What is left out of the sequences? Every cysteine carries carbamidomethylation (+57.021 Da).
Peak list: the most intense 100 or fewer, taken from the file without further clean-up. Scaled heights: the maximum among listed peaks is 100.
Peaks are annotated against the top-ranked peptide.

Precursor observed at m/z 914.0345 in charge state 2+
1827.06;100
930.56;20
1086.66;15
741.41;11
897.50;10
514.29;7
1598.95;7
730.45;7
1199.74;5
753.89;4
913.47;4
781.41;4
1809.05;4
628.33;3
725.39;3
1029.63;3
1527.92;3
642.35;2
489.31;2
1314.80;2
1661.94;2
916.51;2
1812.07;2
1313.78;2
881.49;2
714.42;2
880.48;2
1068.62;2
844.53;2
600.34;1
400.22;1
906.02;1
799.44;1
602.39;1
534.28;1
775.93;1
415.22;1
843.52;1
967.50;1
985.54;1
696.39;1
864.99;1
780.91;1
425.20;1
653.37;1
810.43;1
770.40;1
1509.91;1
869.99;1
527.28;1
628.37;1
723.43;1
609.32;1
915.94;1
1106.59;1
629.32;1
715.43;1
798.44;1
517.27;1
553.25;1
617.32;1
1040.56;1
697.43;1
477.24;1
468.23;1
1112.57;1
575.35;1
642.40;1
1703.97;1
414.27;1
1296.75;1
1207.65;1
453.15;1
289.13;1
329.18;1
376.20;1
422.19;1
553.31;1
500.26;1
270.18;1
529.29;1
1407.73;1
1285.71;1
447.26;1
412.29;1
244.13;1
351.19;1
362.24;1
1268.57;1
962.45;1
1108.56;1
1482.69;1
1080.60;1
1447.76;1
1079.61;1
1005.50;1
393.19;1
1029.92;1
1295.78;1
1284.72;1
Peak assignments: 489.31: y4, 602.39: y5 +L, 730.45: y6 +Q, 843.52: y7 +I, 930.56: y8 +S, 1029.63: y9 +V, 1086.66: y10 +G, 1199.74: y11 +L, 1313.78: y12 +N, 1527.92: y13 +K[hydroxyisobutyryl], 1598.95: y14 +A, 514.29: b4, 628.33: b5 +N, 741.41: b6 +L, 798.44: b7 +G, 897.50: b8 +V, 1295.78: y12-H2O, 1296.75: y12-NH3, 1509.91: y13-H2O, 781.41: b7-NH3, 880.48: b8-NH3, 967.50: b9-NH3, 1079.61: b10-H2O, 1080.60: b10-NH3, 775.93: b14-NH3++, 600.34: a5, 1827.06: precursor, 270.18: internal-LGV, 329.18: internal-K[hydroxyisobutyryl]N, 400.22: internal-AK[hydroxyisobutyryl]N, 881.49: b8-NH3 13C
Likeliest peptide: VEAK[hydroxyisobutyryl]NLGVSIQLQTLK (prob. 0.90)
PTMs: hydroxyisobutyrylation on K4
Elemental formula: C81H143N21O26
Calculated monoisotopic mass: 1826.0513 Da
Precursor error: +1.7 ppm
Explained intensity: 75%
Neutral mass: 1826.054 Da

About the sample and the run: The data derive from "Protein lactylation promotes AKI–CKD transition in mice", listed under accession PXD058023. The sample was sourced from Mus musculus. Conditions of this sample: material: kidney. Proteins were digested with trypsin. Spectra were acquired on timsTOF Pro. Fragment m/z values are singly charged equivalents where a charge could be assigned, and as recorded otherwise.